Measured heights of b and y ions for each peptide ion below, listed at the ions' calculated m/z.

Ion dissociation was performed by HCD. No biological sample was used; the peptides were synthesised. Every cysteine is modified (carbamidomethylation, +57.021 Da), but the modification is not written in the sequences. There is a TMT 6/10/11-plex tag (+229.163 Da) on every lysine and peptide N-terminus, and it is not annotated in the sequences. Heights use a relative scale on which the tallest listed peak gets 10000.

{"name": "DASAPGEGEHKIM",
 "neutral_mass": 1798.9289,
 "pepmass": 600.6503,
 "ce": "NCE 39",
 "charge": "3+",
 "x": [150.058,263.142,345.197,379.233,416.234,472.265,503.266,565.297,574.303,590.775,613.824,620.400,671.356,728.378,757.459,857.420,886.502,914.442,943.523,1043.484,1129.587,1226.640],
 "abundance": [200,400,2500,1500,2300,300,6802,200,10000,1300,600,3201,300,1700,1200,900,200,800,400,1700,200,300],
 "annotation": ["y1","y2","b1","y4++","b2","y6++","b3","y8++","b4","b10++","y9++","y3","b5","b6","y4","b7","y5","b8","y6","b9","y8","y9"]}

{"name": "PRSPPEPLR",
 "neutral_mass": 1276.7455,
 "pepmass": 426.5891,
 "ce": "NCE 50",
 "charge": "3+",
 "x": [175.119,193.132,242.166,285.682,288.203,334.208,382.734,385.256,398.222,447.256,483.324,514.298,552.324,570.356,611.351,708.404,795.436],
 "abundance": [10000,100,3301,1801,700,800,500,3301,200,300,300,500,200,200,1600,900,200],
 "annotation": ["y1","y3++","b2++","b3++","y2","b4++","b5++","y3","y7++","b6++","b2","y4","b8++","b3","y5","y6","y7"]}

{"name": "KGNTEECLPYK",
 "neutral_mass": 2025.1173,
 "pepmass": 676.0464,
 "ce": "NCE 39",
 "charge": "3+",
 "x": [294.218,318.700,322.728,376.276,379.750,430.274,494.795,539.339,559.316,587.428,636.392,639.332,695.874,749.476,758.492,859.540,909.507,988.583,1038.549,1117.625,1277.656],
 "abundance": [200,1400,200,3999,900,800,2900,2700,4099,500,10000,6099,1100,800,200,200,400,300,200,400,300],
 "annotation": ["b1++","y3++","b2++","y1","b3++","b4++","b5++","y2","b6++","b1","y3","b7++","b8++","y4","b3","b4","y5","b5","y6","b6","b7"]}